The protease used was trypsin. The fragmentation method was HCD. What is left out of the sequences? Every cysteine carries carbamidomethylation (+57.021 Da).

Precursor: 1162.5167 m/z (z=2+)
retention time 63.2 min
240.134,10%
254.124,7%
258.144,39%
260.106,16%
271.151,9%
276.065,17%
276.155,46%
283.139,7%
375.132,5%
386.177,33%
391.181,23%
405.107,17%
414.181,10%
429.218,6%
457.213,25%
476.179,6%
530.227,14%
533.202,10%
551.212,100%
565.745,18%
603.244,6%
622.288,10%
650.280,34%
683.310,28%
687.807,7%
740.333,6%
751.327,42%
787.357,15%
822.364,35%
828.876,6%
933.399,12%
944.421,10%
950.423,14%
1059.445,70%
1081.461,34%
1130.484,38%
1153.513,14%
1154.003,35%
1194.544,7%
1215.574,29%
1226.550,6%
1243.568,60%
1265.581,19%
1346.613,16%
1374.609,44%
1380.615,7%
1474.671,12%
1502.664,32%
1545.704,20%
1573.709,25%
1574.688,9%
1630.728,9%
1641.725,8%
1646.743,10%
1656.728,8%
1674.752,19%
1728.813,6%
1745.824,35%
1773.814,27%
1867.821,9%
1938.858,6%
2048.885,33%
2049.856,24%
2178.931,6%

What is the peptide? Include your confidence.
#1 NRDAPEGGFDAIMQATVCDEK - 99%

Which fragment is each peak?
b2-NH3 = 254.124, y2-H2O = 258.144, internal-MQ = 260.106, b2 = 271.151, internal-CD = 276.065, y2 = 276.155, internal-VCD = 375.132, b3 = 386.177, y3 = 391.181, internal-CDE = 405.107, a4 = 429.218, b4 = 457.213, internal-TVCD = 476.179, b10(2+) = 530.227, y4-H2O = 533.202, y4 = 551.212, b11(2+) = 565.745, internal-PEGGFD = 603.244, b12(2+) = 622.288, y5 = 650.280, b6 = 683.310, b13(2+) = 687.807, b7 = 740.333, y6 = 751.327, b15(2+) = 787.357, y7 = 822.364, b16-H2O(2+) = 828.876, y8-NH3 = 933.399, b9 = 944.421, y8 = 950.423, b10 = 1059.445, y9 = 1081.461, b11 = 1130.484, prec-H2O(2+) = 1153.513, prec-NH3(2+) = 1154.003, y10 = 1194.544, a12 = 1215.574, b12-NH3 = 1226.550, b12 = 1243.568, y11 = 1265.581, a13 = 1346.613, b13 = 1374.609, y12 = 1380.615, a14 = 1474.671, b14 = 1502.664, a15 = 1545.704, b15 = 1573.709, y15 = 1641.725, b16-H2O = 1656.728, b16 = 1674.752, a17 = 1745.824, b17 = 1773.814, y17 = 1867.821, y18 = 1938.858, b19 = 2048.885

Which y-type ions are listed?
y2, y3, y4, y5, y6, y7, y8, y9, y10, y11, y12, y15, y17 and y18.

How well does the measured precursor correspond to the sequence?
-0.9 ppm, based on a calculated m/z of 1162.5177.